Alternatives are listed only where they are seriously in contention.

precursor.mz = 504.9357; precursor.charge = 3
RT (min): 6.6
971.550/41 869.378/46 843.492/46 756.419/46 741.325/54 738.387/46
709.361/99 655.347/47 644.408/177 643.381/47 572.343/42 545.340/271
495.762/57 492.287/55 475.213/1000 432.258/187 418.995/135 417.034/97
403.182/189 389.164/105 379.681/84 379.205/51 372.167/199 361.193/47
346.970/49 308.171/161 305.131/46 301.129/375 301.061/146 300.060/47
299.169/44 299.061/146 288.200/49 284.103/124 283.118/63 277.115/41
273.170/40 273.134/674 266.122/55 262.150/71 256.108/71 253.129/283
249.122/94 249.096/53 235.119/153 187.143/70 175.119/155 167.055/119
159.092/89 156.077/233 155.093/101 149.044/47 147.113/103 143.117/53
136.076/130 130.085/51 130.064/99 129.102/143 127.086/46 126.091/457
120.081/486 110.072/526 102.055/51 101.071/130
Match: FEQHQAQVIK[Acetyl]SR, 0.99
Modified residues: acetylation on K10; Theoretical neutral mass: 1511.7845 Da; Cleavages seen: 9 of 11; Measured neutral mass: 1511.785 Da; Order taken from the database: F1-E2, Q3-H4
Peak identities:
971.550/41 [y(8)] 869.378/46 [b(7)] 843.492/46 [y(7)] 756.419/46 [n/a] 741.325/54 [b(6)] 738.387/46 [n/a]
709.361/99 [n/a] 655.347/47 [n/a] 644.408/177 [y(5)] 643.381/47 [n/a] 572.343/42 [n/a] 545.340/271 [y(4)]
495.762/57 [n/a] 492.287/55 [n/a] 475.213/1000 [n/a] 432.258/187 [y(3)] 418.995/135 [n/a] 417.034/97 [n/a]
403.182/189 [n/a] 389.164/105 [n/a] 379.681/84 [n/a] 379.205/51 [n/a] 372.167/199 [n/a] 361.193/47 [n/a]
346.970/49 [n/a] 308.171/161 [n/a] 305.131/46 [n/a] 301.129/375 [n/a] 301.061/146 [n/a] 300.060/47 [n/a]
299.169/44 [AQV internal] 299.061/146 [n/a] 288.200/49 [n/a] 284.103/124 [n/a] 283.118/63 [n/a] 277.115/41 [b(2)]
273.170/40 [y(4)++] 273.134/674 [n/a] 266.122/55 [n/a] 262.150/71 [y(2)] 256.108/71 [n/a] 253.129/283 [n/a]
249.122/94 [a(2)] 249.096/53 [n/a] 235.119/153 [n/a] 187.143/70 [n/a] 175.119/155 [y(1)] 167.055/119 [n/a]
159.092/89 [n/a] 156.077/233 [n/a] 155.093/101 [n/a] 149.044/47 [n/a] 147.113/103 [n/a] 143.117/53 [imm(K(ac))]
136.076/130 [n/a] 130.085/51 [n/a] 130.064/99 [n/a] 129.102/143 [n/a] 127.086/46 [n/a] 126.091/457 [imm(K(ac)-NH3)]
120.081/486 [imm(F)] 110.072/526 [imm(H)] 102.055/51 [imm(E)] 101.071/130 [imm(Q)]

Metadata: Sample from Streptomyces coelicolor. The sample: strain: M145; material: mycelium cells; medium: TSB with 50 mM glucose; time: log phase, 2 days. Proteins were subjected to digestion with trypsin. Fragmentation: HCD; instrument: Q Exactive HF-X.